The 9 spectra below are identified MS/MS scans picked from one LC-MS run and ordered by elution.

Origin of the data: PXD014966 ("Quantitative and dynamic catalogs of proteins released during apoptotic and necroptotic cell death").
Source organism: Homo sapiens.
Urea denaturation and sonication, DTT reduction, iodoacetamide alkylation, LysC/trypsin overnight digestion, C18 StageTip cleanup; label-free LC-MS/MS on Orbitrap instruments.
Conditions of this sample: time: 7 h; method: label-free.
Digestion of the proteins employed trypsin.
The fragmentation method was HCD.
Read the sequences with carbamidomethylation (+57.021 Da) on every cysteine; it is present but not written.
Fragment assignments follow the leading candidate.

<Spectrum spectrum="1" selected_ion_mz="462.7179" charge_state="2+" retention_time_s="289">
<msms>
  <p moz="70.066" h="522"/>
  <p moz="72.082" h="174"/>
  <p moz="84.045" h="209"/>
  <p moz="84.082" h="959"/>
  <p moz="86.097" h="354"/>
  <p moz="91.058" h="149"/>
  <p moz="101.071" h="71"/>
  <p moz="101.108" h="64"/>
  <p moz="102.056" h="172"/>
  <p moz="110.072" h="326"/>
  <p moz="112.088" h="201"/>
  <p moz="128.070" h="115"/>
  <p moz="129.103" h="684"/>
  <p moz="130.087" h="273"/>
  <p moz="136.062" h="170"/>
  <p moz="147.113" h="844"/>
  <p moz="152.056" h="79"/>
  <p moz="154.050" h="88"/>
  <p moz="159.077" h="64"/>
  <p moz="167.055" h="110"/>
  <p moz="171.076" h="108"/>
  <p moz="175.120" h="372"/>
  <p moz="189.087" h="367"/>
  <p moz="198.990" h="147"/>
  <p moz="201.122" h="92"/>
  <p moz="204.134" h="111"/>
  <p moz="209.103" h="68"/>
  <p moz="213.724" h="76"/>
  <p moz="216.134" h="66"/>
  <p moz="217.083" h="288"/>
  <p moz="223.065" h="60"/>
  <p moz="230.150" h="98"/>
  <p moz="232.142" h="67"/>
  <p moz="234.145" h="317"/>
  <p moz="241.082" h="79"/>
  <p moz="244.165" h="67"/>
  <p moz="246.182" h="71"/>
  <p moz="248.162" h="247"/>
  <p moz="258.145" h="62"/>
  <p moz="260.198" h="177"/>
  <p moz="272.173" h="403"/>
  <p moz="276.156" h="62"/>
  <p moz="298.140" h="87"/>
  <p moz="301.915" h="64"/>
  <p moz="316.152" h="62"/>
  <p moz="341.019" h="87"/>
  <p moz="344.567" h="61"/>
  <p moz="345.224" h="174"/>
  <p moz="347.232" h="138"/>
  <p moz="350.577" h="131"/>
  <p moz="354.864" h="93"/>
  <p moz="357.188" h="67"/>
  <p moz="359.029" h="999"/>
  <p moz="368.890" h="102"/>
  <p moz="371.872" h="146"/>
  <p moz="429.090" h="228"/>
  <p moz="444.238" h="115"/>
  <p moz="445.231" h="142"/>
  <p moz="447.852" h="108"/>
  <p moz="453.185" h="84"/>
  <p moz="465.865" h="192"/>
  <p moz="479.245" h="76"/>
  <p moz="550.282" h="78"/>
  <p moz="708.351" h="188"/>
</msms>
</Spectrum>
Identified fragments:
mz,ion
147.113,y1 +K
204.134,y2 +G
479.245,y5 +SST
550.282,y6 +A
708.351,y8 +SA
217.083,b2 +SE
129.103,y1-H2O
130.087,y1-NH3
189.087,a2
84.045,imm. E-H2O
84.082,imm. K-NH3
101.108,imm. K
102.056,imm. E
First choice: SESAASSTGK, firm, 99%
Calculated mass: 923.4196 Da
Error: +1.8 ppm
Intensity explained: 35%
Backbone bonds with an ion: 5 of 9
Source protein: Telomeric repeat-binding factor 2 (TERF2, Q15554)

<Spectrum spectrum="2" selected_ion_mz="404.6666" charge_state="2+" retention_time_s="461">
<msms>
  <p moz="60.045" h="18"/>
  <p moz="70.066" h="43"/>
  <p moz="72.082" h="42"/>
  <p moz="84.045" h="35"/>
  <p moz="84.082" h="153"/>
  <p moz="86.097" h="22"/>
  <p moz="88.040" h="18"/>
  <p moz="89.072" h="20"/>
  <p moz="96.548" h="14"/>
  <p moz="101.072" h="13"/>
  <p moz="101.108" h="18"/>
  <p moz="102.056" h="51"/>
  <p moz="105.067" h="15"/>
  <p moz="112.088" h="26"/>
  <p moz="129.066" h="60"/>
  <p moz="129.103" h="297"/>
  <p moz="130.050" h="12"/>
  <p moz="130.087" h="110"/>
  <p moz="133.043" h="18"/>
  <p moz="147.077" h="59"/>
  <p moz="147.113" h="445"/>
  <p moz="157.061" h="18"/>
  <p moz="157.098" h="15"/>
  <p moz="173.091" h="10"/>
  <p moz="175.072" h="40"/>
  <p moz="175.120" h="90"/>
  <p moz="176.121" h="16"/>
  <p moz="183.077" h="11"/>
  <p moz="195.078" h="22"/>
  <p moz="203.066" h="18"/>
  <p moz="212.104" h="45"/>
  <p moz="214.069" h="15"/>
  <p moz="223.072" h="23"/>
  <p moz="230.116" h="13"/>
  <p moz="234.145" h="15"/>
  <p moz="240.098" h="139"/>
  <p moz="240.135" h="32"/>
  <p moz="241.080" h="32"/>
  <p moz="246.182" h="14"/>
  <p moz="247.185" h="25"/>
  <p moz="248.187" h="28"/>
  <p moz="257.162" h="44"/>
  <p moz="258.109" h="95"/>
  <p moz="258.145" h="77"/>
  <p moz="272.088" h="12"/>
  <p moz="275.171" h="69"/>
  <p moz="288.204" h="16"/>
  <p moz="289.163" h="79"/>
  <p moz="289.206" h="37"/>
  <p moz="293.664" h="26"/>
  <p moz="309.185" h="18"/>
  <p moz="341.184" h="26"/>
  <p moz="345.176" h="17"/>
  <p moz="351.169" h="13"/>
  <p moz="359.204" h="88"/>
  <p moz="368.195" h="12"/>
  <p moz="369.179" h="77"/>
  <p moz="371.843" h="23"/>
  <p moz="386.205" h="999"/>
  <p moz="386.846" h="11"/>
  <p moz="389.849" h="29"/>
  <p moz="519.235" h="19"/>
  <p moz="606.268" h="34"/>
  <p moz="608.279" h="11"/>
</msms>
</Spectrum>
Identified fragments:
mz,ion
175.120,y1 +R
359.204,y3 +PS
519.235,y4 +C
606.268,y5 +S
203.066,b2 +DS
272.088,b3-H2O
88.040,a1
175.072,a2
60.045,imm. S
70.066,imm. P
112.088,imm. R-NH3
133.043,imm. C(cam)
176.121,y1 iso1
First choice: DSSCPSR, good, 85%; else anything else, speculative, 15%
Calculated mass: 807.3181 Da
Error: +0.7 ppm
Intensity explained: 11%
Backbone bonds with an ion: 4 of 6
Source protein: Rho GTPase-activating protein 15 (ARHGAP15, Q53QZ3)

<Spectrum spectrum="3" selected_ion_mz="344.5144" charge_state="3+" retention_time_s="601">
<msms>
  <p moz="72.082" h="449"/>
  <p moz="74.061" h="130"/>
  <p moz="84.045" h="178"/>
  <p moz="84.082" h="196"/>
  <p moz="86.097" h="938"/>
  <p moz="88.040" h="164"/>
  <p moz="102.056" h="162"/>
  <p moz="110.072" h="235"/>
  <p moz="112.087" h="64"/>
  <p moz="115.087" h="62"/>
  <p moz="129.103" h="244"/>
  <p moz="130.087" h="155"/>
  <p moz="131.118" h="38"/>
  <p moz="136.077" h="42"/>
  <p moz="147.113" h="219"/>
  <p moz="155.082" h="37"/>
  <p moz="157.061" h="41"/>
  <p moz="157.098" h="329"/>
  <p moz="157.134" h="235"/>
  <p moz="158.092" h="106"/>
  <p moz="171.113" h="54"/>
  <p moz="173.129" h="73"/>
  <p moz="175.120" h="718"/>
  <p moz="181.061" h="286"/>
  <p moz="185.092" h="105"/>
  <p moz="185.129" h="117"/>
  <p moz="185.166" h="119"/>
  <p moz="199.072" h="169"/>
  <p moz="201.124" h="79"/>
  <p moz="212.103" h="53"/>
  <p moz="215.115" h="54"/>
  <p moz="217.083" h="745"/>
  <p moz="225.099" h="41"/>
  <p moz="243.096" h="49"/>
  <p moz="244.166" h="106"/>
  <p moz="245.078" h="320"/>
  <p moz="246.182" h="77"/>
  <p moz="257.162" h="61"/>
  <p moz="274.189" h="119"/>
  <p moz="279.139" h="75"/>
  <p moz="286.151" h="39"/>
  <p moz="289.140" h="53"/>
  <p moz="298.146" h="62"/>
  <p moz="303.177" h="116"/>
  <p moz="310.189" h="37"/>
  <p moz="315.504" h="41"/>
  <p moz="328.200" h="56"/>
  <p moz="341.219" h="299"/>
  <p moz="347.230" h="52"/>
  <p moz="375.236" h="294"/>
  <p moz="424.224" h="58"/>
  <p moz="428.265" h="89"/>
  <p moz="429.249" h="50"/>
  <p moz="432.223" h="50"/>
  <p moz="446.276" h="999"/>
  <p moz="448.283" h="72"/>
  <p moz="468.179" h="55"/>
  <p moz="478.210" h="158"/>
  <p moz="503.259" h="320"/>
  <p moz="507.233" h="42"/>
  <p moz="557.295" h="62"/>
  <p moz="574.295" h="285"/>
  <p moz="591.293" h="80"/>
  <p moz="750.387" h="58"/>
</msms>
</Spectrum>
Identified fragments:
mz,ion
147.113,y1 +K
74.061,y1^2
244.166,y2 +P
341.219,y3 +P
171.113,y3^2
750.387,y7
424.224,y8^2 +P
315.504,y9^3 +P
185.092,b2 +SP
129.103,y1-H2O
130.087,y1-NH3
157.098,a2
84.082,imm. K-NH3
110.072,imm. H
First choice: SPPNASHPPK, firm, 99%
Calculated mass: 1030.5196 Da
Error: +1.7 ppm
Intensity explained: 21%
Backbone bonds with an ion: 6 of 9
Source protein: CapZ-interacting protein (RCSD1, Q6JBY9)

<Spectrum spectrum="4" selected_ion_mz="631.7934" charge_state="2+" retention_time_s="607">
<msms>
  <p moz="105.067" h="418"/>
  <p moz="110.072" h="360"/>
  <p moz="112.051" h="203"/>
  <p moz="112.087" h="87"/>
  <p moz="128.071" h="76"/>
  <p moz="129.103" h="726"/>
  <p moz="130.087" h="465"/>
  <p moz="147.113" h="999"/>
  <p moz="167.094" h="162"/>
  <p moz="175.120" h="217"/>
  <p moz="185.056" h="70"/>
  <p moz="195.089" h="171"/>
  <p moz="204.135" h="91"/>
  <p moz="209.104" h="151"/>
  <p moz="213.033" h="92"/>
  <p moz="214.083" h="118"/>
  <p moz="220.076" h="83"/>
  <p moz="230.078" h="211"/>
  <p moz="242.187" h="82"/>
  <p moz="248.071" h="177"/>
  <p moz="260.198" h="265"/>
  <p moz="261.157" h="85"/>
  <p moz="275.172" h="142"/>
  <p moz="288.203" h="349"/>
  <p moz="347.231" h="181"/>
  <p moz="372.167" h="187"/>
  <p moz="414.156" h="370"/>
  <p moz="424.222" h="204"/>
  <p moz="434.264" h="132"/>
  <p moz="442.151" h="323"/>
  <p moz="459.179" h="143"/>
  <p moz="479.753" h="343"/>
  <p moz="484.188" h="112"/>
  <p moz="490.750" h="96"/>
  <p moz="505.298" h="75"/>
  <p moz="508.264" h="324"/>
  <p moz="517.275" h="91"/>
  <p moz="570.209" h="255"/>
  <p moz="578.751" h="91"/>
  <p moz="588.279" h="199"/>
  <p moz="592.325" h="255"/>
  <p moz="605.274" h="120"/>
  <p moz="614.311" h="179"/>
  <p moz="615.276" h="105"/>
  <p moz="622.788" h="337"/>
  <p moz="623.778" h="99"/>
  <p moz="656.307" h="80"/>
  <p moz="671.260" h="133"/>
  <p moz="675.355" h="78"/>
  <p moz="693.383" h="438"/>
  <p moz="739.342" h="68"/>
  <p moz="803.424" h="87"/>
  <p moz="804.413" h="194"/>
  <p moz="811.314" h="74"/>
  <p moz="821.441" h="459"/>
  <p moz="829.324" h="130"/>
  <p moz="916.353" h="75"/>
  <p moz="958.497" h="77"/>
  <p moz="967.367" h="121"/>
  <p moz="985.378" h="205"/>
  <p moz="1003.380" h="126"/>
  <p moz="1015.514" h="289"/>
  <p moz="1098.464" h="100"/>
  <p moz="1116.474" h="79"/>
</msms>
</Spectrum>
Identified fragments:
mz,ion
147.113,y1 +K
260.198,y2 +L
347.231,y3 +S
434.264,y4 +S
505.298,y5 +A
592.325,y6 +S
693.383,y7 +T
821.441,y8 +Q
958.497,y9 +H
479.753,y9^2
1015.514,y10 +G
508.264,y10^2
588.279,y11^2 +C
248.071,b2 +SC
442.151,b4 +GH
570.209,b5 +Q
671.260,b6 +T
829.324,b8 +SA
916.353,b9 +S
1003.380,b10 +S
1116.474,b11 +L
129.103,y1-H2O
130.087,y1-NH3
242.187,y2-H2O
803.424,y8-H2O
804.413,y8-NH3
811.314,b8-H2O
985.378,b10-H2O
1098.464,b11-H2O
220.076,a2
414.156,a4
622.788,precursor-H2O^2
167.094,int(GH-CO)
195.089,int(GH)
110.072,imm. H
First choice: SCGHQTSASSLK, firm, 99%
Calculated mass: 1261.5721 Da
Error: +0.1 ppm
Intensity explained: 68%
Backbone bonds with an ion: 11 of 11
Source protein: Ras-related GTP-binding protein C (RRAGC, Q9HB90)

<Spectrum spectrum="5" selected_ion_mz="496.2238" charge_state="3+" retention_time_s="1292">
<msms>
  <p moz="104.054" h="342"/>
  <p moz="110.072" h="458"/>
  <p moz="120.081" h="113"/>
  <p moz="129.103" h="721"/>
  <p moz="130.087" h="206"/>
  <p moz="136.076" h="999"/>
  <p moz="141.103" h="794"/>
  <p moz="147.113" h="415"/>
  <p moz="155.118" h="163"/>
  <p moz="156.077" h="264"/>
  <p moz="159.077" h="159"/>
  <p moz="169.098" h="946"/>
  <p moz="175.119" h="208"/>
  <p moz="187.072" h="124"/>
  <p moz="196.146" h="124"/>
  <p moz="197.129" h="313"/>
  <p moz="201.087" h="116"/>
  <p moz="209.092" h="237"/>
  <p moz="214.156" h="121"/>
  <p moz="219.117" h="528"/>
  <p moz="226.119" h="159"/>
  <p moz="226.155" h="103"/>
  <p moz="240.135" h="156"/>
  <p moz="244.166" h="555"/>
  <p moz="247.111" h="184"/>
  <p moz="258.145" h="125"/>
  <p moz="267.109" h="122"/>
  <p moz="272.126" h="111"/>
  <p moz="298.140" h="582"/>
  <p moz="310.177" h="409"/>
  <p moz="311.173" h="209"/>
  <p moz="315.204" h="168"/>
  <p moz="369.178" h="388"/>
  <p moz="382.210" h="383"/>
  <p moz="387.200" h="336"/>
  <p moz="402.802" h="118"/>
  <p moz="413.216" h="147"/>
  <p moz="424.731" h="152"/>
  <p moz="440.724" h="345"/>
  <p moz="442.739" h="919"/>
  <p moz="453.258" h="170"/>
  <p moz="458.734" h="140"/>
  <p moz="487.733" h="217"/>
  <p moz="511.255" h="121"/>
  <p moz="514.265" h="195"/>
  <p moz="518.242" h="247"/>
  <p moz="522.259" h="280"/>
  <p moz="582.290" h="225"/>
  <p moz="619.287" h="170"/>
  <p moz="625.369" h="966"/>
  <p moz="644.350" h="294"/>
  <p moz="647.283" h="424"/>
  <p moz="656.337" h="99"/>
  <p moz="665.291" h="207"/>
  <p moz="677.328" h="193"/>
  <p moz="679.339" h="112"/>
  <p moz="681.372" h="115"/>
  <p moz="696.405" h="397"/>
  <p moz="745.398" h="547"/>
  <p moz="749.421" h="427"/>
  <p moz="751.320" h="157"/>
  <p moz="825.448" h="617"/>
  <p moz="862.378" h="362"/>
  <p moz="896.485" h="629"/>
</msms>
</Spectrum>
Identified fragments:
mz,ion
147.113,y1 +K
413.216,y3 +HE
514.265,y4 +T
677.328,y5 +Y
387.200,b3 +RTE
518.242,b4 +M
647.283,b5 +E
129.103,y1-H2O
130.087,y1-NH3
258.145,y2-H2O
619.287,a5
104.054,imm. M
110.072,imm. H
136.076,imm. Y
First choice: RTEMEYYTHEK, firm, 99%
Calculated mass: 1485.6558 Da
Error: -4.2 ppm
Intensity explained: 24%
Backbone bonds with an ion: 7 of 10
Source protein: Ligand-dependent nuclear receptor-interacting factor 1 (LRIF1, Q5T3J3)

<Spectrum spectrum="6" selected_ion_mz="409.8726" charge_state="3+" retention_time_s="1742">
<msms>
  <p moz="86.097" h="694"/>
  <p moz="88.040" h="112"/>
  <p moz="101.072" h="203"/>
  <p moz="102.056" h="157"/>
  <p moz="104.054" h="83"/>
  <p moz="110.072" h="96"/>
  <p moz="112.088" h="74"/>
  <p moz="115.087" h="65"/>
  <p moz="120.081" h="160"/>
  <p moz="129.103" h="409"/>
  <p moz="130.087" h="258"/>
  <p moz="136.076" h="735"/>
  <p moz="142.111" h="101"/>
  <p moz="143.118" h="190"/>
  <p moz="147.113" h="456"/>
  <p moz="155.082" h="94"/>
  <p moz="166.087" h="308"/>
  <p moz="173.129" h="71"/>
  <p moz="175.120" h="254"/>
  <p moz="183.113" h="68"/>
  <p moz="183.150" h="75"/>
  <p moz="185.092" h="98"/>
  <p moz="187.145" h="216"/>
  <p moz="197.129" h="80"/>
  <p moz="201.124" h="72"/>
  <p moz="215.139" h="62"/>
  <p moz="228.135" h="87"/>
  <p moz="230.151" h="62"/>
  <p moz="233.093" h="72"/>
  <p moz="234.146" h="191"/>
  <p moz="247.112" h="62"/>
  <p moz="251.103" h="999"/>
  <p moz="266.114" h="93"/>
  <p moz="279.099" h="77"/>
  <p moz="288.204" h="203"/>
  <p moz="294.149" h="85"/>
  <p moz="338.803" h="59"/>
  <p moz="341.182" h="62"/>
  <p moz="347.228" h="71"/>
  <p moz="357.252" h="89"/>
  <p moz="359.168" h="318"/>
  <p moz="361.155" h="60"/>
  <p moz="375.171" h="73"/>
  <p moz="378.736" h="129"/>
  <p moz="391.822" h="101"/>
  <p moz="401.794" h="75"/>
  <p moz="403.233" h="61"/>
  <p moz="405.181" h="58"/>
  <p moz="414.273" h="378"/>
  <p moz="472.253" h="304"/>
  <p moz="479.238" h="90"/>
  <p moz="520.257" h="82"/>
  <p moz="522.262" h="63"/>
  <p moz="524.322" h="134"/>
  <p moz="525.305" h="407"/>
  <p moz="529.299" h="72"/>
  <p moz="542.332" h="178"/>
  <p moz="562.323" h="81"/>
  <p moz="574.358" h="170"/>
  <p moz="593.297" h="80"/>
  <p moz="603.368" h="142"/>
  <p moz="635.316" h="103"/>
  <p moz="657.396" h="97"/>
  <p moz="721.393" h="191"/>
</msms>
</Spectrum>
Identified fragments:
mz,ion
147.113,y1 +K
294.149,y2 +M(ox)
522.262,y4 +VE
593.297,y5 +A
359.168,b3 +RSD
472.253,b4 +L
635.316,b5 +Y
129.103,y1-H2O
130.087,y1-NH3
230.151,y2-CH4SO
405.181,y3-H2O
529.299,y5-CH4SO
86.097,imm. L/I
88.040,imm. D
102.056,imm. E
104.054,imm. M
112.088,imm. R-NH3
136.076,imm. Y
First choice: RSDLYAVEM(ox)K, firm, 99%
Calculated mass: 1226.5965 Da
Error: -0.4 ppm
Intensity explained: 38%
Backbone bonds with an ion: 6 of 9
Source protein: Omega-amidase NIT2 (NIT2, Q9NQR4)
Probably mixed in: VM(ox)NLISK (2+, m/z 410.73): y2 234.146, b2 247.112, y3 347.228, b3 361.155, y5 574.358, y6 721.393

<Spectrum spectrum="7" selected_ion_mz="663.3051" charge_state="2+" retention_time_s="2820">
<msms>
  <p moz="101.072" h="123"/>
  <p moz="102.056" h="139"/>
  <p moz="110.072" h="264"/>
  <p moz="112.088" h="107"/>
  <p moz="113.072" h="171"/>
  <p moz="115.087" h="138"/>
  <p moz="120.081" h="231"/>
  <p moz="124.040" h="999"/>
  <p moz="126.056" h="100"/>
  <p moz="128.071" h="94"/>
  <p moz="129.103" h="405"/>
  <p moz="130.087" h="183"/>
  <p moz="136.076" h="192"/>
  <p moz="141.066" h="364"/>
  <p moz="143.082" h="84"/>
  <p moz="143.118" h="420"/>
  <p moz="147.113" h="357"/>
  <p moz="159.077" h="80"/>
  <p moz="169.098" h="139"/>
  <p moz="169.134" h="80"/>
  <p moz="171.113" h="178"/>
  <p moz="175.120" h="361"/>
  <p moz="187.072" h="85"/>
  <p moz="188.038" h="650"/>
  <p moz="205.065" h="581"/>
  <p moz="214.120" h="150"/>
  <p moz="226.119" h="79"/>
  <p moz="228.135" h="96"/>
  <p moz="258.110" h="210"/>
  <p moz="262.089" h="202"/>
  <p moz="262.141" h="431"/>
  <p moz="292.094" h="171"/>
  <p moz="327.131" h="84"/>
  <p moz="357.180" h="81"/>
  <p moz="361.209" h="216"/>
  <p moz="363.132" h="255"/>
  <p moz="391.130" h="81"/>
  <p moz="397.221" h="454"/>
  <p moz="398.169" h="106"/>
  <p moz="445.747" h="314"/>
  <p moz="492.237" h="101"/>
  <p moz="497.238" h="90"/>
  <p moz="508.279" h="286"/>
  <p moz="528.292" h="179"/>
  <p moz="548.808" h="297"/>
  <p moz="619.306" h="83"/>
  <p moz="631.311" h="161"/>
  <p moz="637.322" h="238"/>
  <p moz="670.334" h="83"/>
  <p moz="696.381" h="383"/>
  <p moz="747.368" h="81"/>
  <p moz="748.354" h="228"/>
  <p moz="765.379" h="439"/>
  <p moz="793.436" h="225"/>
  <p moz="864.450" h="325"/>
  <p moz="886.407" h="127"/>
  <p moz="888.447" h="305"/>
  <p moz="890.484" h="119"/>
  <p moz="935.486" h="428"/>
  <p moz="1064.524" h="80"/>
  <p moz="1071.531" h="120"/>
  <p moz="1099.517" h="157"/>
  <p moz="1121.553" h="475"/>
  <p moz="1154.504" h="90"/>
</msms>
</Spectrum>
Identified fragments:
mz,ion
147.113,y1 +K
262.141,y2 +D
361.209,y3 +V
508.279,y4 +F
637.322,y5 +E
765.379,y6 +Q
864.450,y7 +V
935.486,y8 +A
1064.524,y9 +E
1121.553,y10 +G
205.065,b2 +GM(ox)
262.089,b3 +G
391.130,b4 +E
129.103,y1-H2O
130.087,y1-NH3
619.306,y5-H2O
747.368,y6-H2O
748.354,y6-NH3
141.066,b2-CH4SO
327.131,b4-CH4SO
398.169,b5-CH4SO
497.238,b6-CH4SO
363.132,a4
631.311,precursor-CH4SO^2
258.110,int(GEA)
357.180,int(VQE)
101.072,imm. Q
102.056,imm. E
120.081,imm. F
First choice: GM(ox)GEAVQEFVDK, firm, 99%
Calculated mass: 1324.5969 Da
Error: -1.0 ppm
Intensity explained: 48%
Backbone bonds with an ion: 10 of 11
Source protein: Double-strand break repair protein MRE11 (MRE11, P49959)
Probably mixed in: VNPFRPGDSEPPPAPGAQR (3+, m/z 663.67): y1 175.120, b2 214.120, y5 528.292, y7 696.381, y8 793.436, y9 890.484, b10 1099.517

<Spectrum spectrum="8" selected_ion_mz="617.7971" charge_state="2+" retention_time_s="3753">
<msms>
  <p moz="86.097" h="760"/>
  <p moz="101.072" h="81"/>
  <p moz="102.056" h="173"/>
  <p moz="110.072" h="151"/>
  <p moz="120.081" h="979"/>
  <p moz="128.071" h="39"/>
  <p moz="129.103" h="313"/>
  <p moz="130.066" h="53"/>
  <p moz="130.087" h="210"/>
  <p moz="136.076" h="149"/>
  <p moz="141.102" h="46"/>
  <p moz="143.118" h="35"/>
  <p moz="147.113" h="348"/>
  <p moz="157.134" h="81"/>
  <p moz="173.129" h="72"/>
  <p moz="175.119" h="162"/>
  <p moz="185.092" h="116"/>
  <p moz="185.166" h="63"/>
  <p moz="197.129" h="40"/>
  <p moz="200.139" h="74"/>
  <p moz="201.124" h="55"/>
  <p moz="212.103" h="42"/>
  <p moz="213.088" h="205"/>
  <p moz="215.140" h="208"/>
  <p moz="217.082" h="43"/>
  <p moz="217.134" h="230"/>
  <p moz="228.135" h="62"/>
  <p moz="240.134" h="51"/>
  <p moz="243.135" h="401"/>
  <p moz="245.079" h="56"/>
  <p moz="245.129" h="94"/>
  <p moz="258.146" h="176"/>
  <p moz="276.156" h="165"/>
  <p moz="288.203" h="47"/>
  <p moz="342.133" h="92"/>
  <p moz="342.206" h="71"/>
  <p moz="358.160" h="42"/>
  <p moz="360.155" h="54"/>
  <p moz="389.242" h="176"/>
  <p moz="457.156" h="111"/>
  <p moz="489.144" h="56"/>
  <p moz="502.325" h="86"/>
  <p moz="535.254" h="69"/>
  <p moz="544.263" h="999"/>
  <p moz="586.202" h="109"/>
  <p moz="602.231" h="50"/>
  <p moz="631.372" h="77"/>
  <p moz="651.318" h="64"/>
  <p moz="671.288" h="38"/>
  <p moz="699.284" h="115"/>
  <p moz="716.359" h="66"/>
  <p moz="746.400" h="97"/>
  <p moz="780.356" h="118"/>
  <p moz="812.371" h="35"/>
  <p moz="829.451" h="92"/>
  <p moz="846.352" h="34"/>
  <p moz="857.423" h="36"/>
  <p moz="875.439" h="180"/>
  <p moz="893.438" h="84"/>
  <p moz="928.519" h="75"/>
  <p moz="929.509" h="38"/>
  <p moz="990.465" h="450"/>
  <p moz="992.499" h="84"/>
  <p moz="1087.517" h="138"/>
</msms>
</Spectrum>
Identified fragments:
mz,ion
147.113,y1 +K
276.156,y2 +E
389.242,y3 +L
502.325,y4 +I
631.372,y5 +E
746.400,y6 +D
875.439,y7 +E
990.465,y8 +D
1087.517,y9 +P
544.263,y9^2
245.129,b2 +FP
360.155,b3 +D
846.352,b7
129.103,y1-H2O
130.087,y1-NH3
258.146,y2-H2O
857.423,y7-H2O
535.254,y9-H2O^2
217.134,a2
185.092,int(PD-CO)
213.088,int(PD)
217.082,int(DE-CO)
245.079,int(DE)
342.133,int(PDE)
358.160,int(DEI)
457.156,int(PDED)
489.144,int(DEDE)
586.202,int(PDEDE)
699.284,int(PDEDEI)
86.097,imm. L/I
102.056,imm. E
120.081,imm. F
First choice: FPDEDEILEK, firm, 99%
Calculated mass: 1233.5765 Da
Error: +2.5 ppm
Intensity explained: 71%
Backbone bonds with an ion: 9 of 9
Source protein: Eukaryotic translation initiation factor 2 subunit 2 (EIF2S2, P20042)
Probably mixed in: IEVIEIM(ox)TDR (2+, m/z 617.82): y1 175.119, b2 243.135, b3 342.206, y5 651.318, y6 780.356, y7 893.438

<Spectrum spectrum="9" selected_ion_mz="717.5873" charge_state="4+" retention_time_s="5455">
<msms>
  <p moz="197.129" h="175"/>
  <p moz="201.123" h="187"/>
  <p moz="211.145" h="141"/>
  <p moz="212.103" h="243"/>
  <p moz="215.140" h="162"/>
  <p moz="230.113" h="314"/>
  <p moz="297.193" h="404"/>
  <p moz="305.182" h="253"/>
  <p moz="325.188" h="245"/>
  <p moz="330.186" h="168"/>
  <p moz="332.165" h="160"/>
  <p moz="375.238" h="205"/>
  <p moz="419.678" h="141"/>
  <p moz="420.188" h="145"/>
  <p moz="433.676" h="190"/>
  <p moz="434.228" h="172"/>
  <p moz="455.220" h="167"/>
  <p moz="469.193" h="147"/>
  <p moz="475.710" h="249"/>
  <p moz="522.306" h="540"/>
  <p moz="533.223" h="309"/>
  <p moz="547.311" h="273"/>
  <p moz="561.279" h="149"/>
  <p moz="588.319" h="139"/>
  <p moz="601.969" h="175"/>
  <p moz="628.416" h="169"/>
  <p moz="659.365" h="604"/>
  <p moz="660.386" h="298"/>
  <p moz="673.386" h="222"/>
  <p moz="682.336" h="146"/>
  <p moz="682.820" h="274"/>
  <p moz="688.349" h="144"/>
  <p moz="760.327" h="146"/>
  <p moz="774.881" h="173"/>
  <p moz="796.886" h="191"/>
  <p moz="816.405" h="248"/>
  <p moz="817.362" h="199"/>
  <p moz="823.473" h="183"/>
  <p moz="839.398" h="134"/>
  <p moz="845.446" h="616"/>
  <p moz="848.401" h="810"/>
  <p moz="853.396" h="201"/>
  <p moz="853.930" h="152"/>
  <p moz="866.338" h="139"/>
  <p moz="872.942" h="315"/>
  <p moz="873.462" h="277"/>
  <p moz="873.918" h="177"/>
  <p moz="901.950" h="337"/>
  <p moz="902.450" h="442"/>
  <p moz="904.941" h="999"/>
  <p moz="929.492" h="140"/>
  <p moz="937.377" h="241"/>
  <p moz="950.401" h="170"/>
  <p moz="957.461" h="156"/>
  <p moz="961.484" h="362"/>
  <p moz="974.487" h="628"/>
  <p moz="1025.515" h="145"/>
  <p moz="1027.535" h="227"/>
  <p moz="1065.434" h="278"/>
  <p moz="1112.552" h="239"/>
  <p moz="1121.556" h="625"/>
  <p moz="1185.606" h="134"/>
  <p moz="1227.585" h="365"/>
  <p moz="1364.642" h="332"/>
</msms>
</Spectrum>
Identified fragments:
mz,ion
375.238,y3 +TVR
522.306,y4 +F
659.365,y5 +H
330.186,y5^2
845.446,y6 +W
974.487,y7 +E
1121.556,y8 +F
561.279,y8^2
796.886,y12^2
901.950,y14^2 +PL
866.338,b7
433.676,b7^2
937.377,b8 +A
469.193,b8^2
1065.434,b9 +Q
533.223,b9^2
760.327,b13^2
817.362,b14^2 +N
957.461,y7-NH3
902.450,y14^2 iso1
First choice: DPTDHYHAQPLEDNLFEWHFTVR, firm, 99%
Calculated mass: 2866.3099 Da
Error: +3.5 ppm
Intensity explained: 37%
Backbone bonds with an ion: 12 of 22
Source protein: Ubiquitin-conjugating enzyme E2 J1 (UBE2J1, Q9Y385)
Probably mixed in: AGTLIM(ox)ALHDSSDYLLESAK (3+, m/z 717.69): b3 230.113, y3 305.182, y4 434.228, y5 547.311, y9 1025.515, y10 1112.552, y11 1227.585, y12 1364.642